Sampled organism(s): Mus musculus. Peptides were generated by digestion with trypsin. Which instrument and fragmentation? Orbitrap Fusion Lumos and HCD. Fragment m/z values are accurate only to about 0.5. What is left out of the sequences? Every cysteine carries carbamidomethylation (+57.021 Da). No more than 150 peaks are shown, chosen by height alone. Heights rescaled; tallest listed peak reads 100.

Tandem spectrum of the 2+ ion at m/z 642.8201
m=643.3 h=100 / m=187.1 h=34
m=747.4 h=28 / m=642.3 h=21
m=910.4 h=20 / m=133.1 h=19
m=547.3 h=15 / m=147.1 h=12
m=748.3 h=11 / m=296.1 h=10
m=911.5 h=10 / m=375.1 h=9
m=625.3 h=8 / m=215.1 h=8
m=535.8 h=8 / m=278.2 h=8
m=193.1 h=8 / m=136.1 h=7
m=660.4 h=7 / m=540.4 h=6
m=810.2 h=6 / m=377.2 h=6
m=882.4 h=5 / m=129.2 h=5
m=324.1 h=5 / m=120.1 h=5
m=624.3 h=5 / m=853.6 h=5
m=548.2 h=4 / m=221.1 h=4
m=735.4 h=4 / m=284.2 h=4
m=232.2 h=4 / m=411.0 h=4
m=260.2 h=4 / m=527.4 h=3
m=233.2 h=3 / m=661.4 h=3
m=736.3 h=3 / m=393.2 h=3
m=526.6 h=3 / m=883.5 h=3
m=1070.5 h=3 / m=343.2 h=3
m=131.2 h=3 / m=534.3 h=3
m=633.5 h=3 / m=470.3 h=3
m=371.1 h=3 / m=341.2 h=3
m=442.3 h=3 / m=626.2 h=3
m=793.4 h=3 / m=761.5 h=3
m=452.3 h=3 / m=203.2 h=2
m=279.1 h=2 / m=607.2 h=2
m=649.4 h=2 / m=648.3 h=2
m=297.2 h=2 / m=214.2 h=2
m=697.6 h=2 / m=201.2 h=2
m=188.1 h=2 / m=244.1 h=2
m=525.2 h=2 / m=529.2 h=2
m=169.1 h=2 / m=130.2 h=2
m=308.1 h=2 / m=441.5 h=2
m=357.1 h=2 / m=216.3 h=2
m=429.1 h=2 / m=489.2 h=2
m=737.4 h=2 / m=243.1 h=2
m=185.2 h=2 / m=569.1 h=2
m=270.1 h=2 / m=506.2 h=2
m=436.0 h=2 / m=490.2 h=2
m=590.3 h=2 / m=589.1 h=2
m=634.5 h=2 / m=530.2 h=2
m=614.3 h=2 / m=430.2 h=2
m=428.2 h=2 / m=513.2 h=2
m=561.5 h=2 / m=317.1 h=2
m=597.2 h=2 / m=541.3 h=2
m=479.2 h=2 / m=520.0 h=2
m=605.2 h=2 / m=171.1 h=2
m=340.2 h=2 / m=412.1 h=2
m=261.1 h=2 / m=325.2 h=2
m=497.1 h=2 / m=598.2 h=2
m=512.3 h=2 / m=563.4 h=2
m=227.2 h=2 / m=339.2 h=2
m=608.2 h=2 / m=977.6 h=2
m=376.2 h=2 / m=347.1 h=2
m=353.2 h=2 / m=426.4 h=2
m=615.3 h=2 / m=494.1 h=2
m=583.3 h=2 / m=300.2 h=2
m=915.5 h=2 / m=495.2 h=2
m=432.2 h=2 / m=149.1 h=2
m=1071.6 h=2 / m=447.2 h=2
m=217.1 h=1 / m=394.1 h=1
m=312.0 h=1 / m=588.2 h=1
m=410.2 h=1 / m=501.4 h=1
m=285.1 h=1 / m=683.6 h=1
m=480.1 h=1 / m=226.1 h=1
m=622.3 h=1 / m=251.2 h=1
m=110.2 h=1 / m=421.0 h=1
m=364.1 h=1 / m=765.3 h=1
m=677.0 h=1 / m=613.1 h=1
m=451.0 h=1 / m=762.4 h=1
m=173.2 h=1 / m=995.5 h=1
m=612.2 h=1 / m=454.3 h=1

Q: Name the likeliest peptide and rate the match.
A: DVCYSIGLVMK
Probability correct: 99%

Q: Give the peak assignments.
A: 129.2 is y1-H2O; 136.1 is Imm-Y; 147.1 is y1; 187.1 is a2; 215.1 is b2; 260.2 is y2-H2O; 278.2 is y2; 347.1 is a3; 357.1 is b3-H2O; 375.1 is b3; 376.2 is b3 isotope; 377.2 is y3; 535.8 is y9++; 547.3 is y5; 548.2 is y5 isotope; 607.2 is b5-H2O; 625.3 is b5; 626.2 is b5 isotope; 660.4 is y6; 661.4 is y6 isotope; 747.4 is y7; 748.3 is y7 isotope; 910.4 is y8; 911.5 is y8 isotope; 1070.5 is y9; 1071.6 is y9 isotope

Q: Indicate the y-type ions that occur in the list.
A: y1, y2, y3, y5, y6, y7, y8 and y9.

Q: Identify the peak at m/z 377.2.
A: m/z 377.2 represents y3, namely the last 3 residues (VMK), charge 1+.